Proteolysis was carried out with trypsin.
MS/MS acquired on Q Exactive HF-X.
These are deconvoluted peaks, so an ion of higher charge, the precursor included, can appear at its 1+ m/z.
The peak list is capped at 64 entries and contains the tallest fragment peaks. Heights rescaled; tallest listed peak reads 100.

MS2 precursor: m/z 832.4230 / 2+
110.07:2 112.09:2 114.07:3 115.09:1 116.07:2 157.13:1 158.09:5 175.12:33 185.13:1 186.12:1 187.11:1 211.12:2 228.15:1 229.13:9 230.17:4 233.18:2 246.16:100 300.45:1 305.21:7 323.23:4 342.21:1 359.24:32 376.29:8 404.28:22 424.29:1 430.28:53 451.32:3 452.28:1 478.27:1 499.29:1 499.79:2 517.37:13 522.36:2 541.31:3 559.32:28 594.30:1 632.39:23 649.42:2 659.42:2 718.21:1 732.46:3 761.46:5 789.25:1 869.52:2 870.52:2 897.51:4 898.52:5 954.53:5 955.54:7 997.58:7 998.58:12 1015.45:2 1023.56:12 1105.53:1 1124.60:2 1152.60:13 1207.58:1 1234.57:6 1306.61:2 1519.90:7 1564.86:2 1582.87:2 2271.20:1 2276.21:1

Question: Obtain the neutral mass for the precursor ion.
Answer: Neutral mass: 1662.831 Da; formula: (m/z − 1.00728) × 2.

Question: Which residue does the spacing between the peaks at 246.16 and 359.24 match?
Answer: Observed 113.08, residue mass 113.08, matched to leucine or isoleucine (L/I).

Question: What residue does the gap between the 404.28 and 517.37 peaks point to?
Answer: The gap comes to 113.09. The residue that fits is leucine or isoleucine (L/I), residue mass 113.08.

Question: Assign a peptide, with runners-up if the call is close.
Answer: [+304.2071]-VIDQHGC[+47.9847]EAIAR
Probability correct: 90%
Close rivals: none in contention

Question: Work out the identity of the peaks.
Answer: 246.16 = y2, 430.28 = y4, 175.12 = y1, 359.24 = y3, 559.32 = y5, 632.39 = b3, 404.28 = b1, 517.37 = b2, 229.13 = y2-NH3, 376.29 = a1, 305.21 = whole tag, 1234.57 = b8, 954.53 = b6, 158.09 = y1-NH3, 897.51 = b5, 541.31 = y5-H2O, 110.07 = Imm-H, 112.09 = Imm-R-NH3, 869.52 = a5, 228.15 = y2-H2O, 1105.53 = b7, 342.21 = y3-NH3, 185.13 = AI internal, 157.13 = AI-CO internal

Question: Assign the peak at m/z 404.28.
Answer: Peak m/z 404.28 -> b1: the first residue (V), charge 1+.

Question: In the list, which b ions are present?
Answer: b1, b2, b3, b5, b6, b7 and b8.

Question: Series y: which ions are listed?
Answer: y1, y2, y3, y4 and y5.